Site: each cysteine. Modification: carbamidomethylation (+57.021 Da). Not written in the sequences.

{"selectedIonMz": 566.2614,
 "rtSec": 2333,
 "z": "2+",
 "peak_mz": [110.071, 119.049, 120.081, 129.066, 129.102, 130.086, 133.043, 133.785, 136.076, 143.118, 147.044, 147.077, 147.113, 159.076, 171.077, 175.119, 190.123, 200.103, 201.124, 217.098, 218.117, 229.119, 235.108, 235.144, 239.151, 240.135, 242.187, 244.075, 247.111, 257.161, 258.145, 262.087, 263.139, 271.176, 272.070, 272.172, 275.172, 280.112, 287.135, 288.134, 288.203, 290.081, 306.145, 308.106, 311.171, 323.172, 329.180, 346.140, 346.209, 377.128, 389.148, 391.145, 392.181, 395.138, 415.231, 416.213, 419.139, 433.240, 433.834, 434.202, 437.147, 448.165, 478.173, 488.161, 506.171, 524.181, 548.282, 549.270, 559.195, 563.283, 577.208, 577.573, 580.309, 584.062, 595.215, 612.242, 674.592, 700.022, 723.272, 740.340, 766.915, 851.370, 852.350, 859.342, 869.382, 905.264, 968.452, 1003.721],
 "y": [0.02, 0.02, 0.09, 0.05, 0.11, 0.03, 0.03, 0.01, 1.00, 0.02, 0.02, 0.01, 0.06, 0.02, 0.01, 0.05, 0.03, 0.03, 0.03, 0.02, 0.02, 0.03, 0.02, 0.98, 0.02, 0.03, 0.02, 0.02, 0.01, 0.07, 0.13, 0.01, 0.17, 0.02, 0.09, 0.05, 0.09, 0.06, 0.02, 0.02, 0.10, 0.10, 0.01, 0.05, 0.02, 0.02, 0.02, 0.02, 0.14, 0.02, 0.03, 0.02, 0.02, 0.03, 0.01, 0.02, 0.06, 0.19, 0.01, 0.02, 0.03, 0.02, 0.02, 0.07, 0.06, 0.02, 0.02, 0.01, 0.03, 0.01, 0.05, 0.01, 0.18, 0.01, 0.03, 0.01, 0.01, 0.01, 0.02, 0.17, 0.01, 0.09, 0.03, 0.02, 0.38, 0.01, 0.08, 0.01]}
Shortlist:
  YVECFSAQK (prob. 0.99)
Theoretical neutral mass: 1130.5066 Da; Error: +1.4 ppm; Backbone bonds with an ion: 8 of 8; Source protein: Receptor-type tyrosine-protein phosphatase gamma (PTPRG, P23470); Organism: Homo sapiens; Measured neutral mass: 1130.508 Da; Order taken from the database: none
Peak identities: y1 (147.113) | y2 (275.172) | y3 (346.209) | y4 (433.240) | y5 (580.309) | y6 (740.340) | y7 (869.382) | y8 (968.452) | b2 (263.139) | b3 (392.181) | y1-H2O (129.102) | y1-NH3 (130.086) | y2-H2O (257.161) | y2-NH3 (258.145) | y3-NH3 (329.180) | y4-H2O (415.231) | y4-NH3 (416.213) | y5-NH3 (563.283) | y7-H2O (851.370) | y7-NH3 (852.350) | a2 (235.144) | SA internal (159.076) | AQ internal (200.103) | VE-CO internal (201.124) | FS-H2O internal (217.098) | VE internal (229.119) | FS internal (235.108) | EC-CO internal (262.087) | EC-H2O internal (272.070) | CF-CO internal (280.112) | SAQ internal (287.135) | FSA-H2O internal (288.134) | EC internal (290.081) | FSA internal (306.145) | CF internal (308.106) | CFS-H2O internal (377.128) | VEC internal (389.148) | CFS internal (395.138) | ECF-H2O internal (419.139) | FSAQ internal (434.202) | ECF internal (437.147) | ECFS internal (524.181) | imm(F) (120.081) | imm(C(cam)) (133.043) | imm(Y) (136.076)

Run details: Sampled organism(s): Homo sapiens. Sample details: clinical group: histologically normal; time: adult; material: gallbladder; extract: basic reversed-phase peptide fractionation; method: basic reversed-phase fractionation, LTQ Orbitrap Elite; fraction: 06. Enzyme: trypsin. The data were collected using HCD fragmentation.